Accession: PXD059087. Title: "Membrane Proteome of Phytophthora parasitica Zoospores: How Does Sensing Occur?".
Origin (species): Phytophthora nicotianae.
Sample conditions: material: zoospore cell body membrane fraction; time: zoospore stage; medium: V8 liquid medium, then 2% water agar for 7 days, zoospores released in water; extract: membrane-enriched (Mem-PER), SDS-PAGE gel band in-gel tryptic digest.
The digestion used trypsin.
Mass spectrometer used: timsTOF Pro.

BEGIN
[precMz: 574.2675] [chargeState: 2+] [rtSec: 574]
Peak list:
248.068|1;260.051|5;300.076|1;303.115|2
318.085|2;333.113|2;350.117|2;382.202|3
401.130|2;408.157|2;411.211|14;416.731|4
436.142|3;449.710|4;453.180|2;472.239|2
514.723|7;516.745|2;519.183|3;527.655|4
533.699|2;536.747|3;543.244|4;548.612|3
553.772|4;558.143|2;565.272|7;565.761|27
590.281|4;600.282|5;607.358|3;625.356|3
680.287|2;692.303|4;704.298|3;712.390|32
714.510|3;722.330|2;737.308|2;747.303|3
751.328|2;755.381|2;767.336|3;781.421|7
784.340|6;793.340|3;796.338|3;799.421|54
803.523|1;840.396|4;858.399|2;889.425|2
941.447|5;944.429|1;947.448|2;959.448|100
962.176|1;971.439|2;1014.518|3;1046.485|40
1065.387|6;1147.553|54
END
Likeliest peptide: TSC[Carbamidomethyl]SSTLTYK (confident, 99%)
Formula: C47H78N12O19S; Monoisotopic mass: 1146.5227 Da; Precursor mass error: -2.0 ppm; Intensity explained: 58%; Backbone bonds with an ion: 6 of 9; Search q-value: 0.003; Neutral mass: 1146.520 Da; Specificity: one end was not made by the enzyme; Residues whose order the peaks leave open: T6-L7, T8-K10
Peak labels: {"y5": 625.356, "y6": 712.390, "y7": 799.421, "y8": 959.448, "y9": 1046.485, "b4": 436.142, "b7": 737.308, "y7-H2O": 781.421, "y8-H2O": 941.447, "a4": 408.157, "precursor-H2O^2": 565.272, "precursor-NH3^2": 565.761, "internal SC[Carbamidomethyl]": 248.068}